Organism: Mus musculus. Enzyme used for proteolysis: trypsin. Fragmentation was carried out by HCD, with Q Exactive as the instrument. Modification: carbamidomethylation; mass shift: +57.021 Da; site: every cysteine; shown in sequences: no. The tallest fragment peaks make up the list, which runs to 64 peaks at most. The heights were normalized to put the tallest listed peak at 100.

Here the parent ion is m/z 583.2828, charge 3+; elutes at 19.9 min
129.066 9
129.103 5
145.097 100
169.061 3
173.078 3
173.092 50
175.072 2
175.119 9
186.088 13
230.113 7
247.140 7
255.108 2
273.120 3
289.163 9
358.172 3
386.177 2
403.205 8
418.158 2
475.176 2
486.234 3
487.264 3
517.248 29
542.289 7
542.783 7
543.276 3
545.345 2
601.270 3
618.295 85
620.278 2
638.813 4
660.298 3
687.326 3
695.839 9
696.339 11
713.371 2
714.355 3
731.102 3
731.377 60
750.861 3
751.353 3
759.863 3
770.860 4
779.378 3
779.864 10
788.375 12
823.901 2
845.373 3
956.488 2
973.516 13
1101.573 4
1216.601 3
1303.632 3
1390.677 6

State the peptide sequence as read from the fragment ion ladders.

From precursor m/z 583.2828 and charge 3+, the neutral mass comes to 1746.827 Da.

Series: y; read from: C-terminus; start: water plus a proton (19.018):
y1 175.119: +156.101 = R
y2 289.163: +114.044 = N
y3 403.205: +114.042 = N
y4 517.248: +114.043 = N
y5 618.295: +101.047 = T
y6 731.377: +113.082 = L/I
y? 973.516: +242.139 = possibly E + L/I, or K + N
y? 1101.573: +128.057 = Q
y? 1216.601: +115.028 = D
y? 1303.632: +87.031 = S
y? 1390.677: +87.045 = S
The whole peptide (MH+) lies 357.16 above the last y ion, matching a gap, not read here

b ions read from the N-terminal end; the starting point is a proton (1.007):
b2 173.092: +172.085 = possibly A + T
b3 230.113: +57.021 = G
b4 358.172: +128.059 = Q

The steps fix {172.085}GQSSDQ{242.139}LTNNNR, where a mass stands for residues that they leave open. Mass does not tell L from I, so L stands for either.

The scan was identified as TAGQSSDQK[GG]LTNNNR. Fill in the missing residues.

The gap of 172.085 is TA, calculated 172.085.
The gap of 242.139 is K[GG], calculated 242.138.
The peptide's calculated mass is 1746.825 Da.

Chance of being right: 0.99
Peak labels: [(175.119, "y1"), (289.163, "y2"), (403.205, "y3"), (517.248, "y4"), (618.295, "y5"), (731.377, "y6"), (973.516, "y7"), (487.264, "y7++"), (1101.573, "y8"), (1216.601, "y9"), (1303.632, "y10"), (1390.677, "y11"), (695.839, "y11++"), (759.863, "y12++"), (788.375, "y13++"), (823.901, "y14++"), (173.092, "b2"), (230.113, "b3"), (358.172, "b4"), (386.177, "y3-NH3"), (601.270, "y5-NH3"), (713.371, "y6-H2O"), (714.355, "y6-NH3"), (956.488, "y7-NH3"), (542.289, "y8-H2O++"), (542.783, "y8-NH3++"), (687.326, "y11-NH3++"), (750.861, "y12-H2O++"), (751.353, "y12-NH3++"), (779.378, "y13-H2O++"), (779.864, "y13-NH3++"), (145.097, "a2"), (129.066, "internal AG"), (175.072, "internal SS"), (186.088, "internal GQ"), (255.108, "internal GQS-H2O"), (273.120, "internal GQS"), (418.158, "internal QSSD"), (696.339, "y11++ iso1")]